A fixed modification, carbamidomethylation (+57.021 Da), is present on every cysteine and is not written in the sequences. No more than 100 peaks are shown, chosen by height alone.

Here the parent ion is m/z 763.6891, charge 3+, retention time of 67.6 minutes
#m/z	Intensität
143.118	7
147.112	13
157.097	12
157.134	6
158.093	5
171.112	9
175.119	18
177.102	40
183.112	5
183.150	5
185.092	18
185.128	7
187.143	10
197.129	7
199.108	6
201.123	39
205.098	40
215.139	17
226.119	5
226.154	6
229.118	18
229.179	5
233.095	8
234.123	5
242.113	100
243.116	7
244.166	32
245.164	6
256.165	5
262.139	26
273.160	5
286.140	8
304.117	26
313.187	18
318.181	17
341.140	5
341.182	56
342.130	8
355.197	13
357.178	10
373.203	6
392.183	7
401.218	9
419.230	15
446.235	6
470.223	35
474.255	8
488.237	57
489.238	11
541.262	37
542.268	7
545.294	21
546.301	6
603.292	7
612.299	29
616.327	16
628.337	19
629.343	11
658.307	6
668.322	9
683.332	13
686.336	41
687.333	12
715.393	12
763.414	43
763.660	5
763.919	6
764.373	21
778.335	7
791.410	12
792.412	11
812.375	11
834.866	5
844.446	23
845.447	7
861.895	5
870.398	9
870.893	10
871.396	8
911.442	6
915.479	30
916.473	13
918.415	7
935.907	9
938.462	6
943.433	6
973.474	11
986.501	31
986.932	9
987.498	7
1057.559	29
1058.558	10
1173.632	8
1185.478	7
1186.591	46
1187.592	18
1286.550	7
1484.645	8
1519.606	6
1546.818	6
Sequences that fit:
  GFITMALN(-nh3)SCHTSSLPTPEDK (0.70)
What each peak is:
147.112	y1+
262.139	y2+
488.237	y4+
686.336	y6+
973.474	y9+
778.335	y14++
834.866	y15++
870.398	y16++
935.907	y17++
205.098	b2+
318.181	b3+
419.230	b4+
470.223	y4-H2O+
286.140	y5-H2O++
668.322	y6-H2O+
861.895	y16-NH3++
401.218	b4-H2O+
603.292	b6-H2O+
177.102	a2+
342.130	internal PED
489.238	y4+ isotope
687.333	y6+ isotope
870.893	y16++ isotope
871.396	y16++ 2nd isotope

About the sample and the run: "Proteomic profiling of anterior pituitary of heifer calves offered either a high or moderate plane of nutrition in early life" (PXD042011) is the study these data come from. The sample was obtained from Bos taurus. Conditions of this sample: material: anterior pituitary; time: 21 weeks of age. Proteolysis was carried out with trypsin. Instrument = Q Exactive HF; fragmentation = HCD.